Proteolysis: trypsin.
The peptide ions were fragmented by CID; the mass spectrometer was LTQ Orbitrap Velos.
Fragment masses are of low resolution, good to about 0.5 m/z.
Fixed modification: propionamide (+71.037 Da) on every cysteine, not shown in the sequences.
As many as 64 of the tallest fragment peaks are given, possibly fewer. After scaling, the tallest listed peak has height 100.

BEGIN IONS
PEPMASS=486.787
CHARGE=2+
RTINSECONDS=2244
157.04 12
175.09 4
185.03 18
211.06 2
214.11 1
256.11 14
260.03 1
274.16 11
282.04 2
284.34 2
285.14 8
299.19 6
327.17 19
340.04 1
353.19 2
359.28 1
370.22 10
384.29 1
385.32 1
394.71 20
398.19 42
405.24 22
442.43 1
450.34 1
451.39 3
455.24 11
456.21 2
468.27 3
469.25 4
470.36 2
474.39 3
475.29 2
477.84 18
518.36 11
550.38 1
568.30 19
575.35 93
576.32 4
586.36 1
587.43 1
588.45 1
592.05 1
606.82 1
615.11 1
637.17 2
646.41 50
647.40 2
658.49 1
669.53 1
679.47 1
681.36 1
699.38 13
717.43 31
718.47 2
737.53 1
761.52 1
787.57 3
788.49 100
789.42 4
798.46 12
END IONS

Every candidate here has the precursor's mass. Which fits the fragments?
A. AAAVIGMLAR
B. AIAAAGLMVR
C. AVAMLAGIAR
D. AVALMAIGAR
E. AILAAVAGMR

Option B. Ion matches (b and y): 6 for A, 19 for B, 4 for C, 3 for D and 6 for E.

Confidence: 99%
What each peak is: {"175.09": "y1", "274.16": "y2", "405.24": "y3", "518.36": "y4", "575.35": "y5", "646.41": "y6", "717.43": "y7", "788.49": "y8", "394.71": "y8++", "451.39": "y9++", "185.03": "b2", "256.11": "b3", "327.17": "b4", "398.19": "b5", "455.24": "b6", "568.30": "b7", "699.38": "b8", "798.46": "b9", "299.19": "a4", "370.22": "a5", "157.04": "a2 or y1-H2O", "477.84": "prec-H2O++", "456.21": "b6 isotope", "576.32": "y5 isotope", "647.40": "y6 isotope", "718.47": "y7 isotope", "789.42": "y8 isotope"}